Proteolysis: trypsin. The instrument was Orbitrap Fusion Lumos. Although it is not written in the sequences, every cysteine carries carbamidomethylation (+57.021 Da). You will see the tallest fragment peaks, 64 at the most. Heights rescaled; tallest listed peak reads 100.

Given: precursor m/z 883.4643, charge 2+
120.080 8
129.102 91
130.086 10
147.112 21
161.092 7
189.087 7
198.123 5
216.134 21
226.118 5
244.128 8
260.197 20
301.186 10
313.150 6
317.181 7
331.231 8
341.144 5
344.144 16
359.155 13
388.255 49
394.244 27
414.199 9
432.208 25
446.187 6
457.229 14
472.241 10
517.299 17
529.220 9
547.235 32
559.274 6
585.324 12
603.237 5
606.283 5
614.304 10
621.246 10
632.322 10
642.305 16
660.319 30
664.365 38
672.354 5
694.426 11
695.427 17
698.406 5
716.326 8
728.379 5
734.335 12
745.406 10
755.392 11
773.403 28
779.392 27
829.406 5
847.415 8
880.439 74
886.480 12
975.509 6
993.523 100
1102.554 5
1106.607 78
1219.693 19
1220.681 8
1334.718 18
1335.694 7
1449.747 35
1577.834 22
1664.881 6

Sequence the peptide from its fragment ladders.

The precursor ion (m/z 883.4643, charge 2+) has a neutral mass of 1764.914 Da.

The y ladder begins at 19.018 (water plus a proton) and is read from the C-terminus:
y1 147.112: +128.094 = K
y2 260.197: +113.085 = L/I
y3 331.231: +71.034 = A
y4 388.255: +57.024 = G
y5 517.299: +129.044 = E
y6 664.365: +147.066 = F
y7 779.392: +115.027 = D
y8 880.439: +101.047 = T
y9 993.523: +113.084 = L/I
y10 1106.607: +113.084 = L/I
y11 1219.693: +113.086 = L/I
y12 1334.718: +115.025 = D
y13 1449.747: +115.029 = D
y14 1577.834: +128.087 = K
y15 1664.881: +87.047 = S
Mass difference, last y ion to MH+: 101.04 = T

b-ion ladder, read starting at the N-terminus, from a single proton (1.007):
b2 189.087: +188.080 = maybe G + M, or S + T; order not shown
b3 317.181: +128.094 = K
b4 432.208: +115.027 = D
b5 547.235: +115.027 = D
b6 660.319: +113.084 = L/I
b7 773.403: +113.084 = L/I
b8 886.480: +113.077 = L/I
b10 1102.554: +216.074 = maybe D + T, or E + S; order not shown

The spectrum matches TSKDDLLLTDFEGALK, whose calculated mass is 1764.915 Da. Note that the steps do not separate L from I.

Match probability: 99%
Ions assigned:
  993.523 y9
  129.102 y1-H2O
  1106.607 y10
  880.439 y8
  388.255 y4
  664.365 y6
  1449.747 y13
  547.235 b5
  660.319 b6
  773.403 b7
  779.392 y7
  432.208 b4
  1577.834 y14
  147.112 y1
  216.134 int(SK)
  260.197 y2
  1219.693 y11
  1334.718 y12
  517.299 y5
  344.144 int(DDL)
  642.305 b6-H2O
  457.229 int(DDLL)
  359.155 int(KDD)
  886.480 b8
  755.392 b7-H2O
  130.086 y1-NH3
  632.322 a6
  472.241 int(KDDL)
  745.406 a7
  529.220 b5-H2O
  414.199 b4-H2O
  244.128 int(KD)
  331.231 y3
  120.080 imm. F
  189.087 b2
  317.181 b3
  161.092 a2
  446.187 int(SKDD)
  1664.881 y15
  975.509 y9-H2O
  1102.554 b10
  198.123 int(SK-H2O)